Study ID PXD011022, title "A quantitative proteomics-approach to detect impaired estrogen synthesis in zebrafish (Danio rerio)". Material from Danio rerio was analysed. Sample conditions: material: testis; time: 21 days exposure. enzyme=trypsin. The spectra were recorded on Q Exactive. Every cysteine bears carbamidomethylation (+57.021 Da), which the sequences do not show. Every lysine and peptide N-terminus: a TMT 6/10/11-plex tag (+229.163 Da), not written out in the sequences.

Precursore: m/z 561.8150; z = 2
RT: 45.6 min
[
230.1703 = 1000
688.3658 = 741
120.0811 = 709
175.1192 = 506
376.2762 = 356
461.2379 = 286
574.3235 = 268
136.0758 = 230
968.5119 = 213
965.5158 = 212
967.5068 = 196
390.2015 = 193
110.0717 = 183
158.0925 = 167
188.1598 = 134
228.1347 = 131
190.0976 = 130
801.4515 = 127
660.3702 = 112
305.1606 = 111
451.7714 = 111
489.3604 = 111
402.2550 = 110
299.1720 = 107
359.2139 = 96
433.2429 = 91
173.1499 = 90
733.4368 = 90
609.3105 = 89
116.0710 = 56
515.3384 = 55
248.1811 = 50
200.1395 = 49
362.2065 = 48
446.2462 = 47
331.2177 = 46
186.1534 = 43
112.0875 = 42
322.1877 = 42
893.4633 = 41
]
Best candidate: CALNIFR - 99%
Chemical formula: C47[13C]4H84N13[15N]O12S
Calculated mass: 1121.6218 Da
Precursor error: -5.7 ppm
Share of listed intensity explained: 65%
Bonds covered: 6 of 6
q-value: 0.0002
Source protein: 26S proteasome non-ATPase regulatory subunit 2 (psmd2, Q6PHK7)
Species: Danio rerio
Measured neutral mass: 1121.615 Da
Residues the ladder does not order: none
Fragment annotation:
230.1703	tag ion
688.3658	b4+
120.0811	Imm-F
175.1192	y1+
461.2379	b2+
574.3235	b3+
390.2015	b1+
158.0925	y1-NH3+
228.1347	internal-LN
801.4515	b5+
660.3702	a4+
305.1606	y2-NH3+
299.1720	internal-ALN
433.2429	a2+
733.4368	y6+
200.1395	internal-LN-CO
362.2065	a1+
112.0875	Imm-R-NH3
322.1877	y2+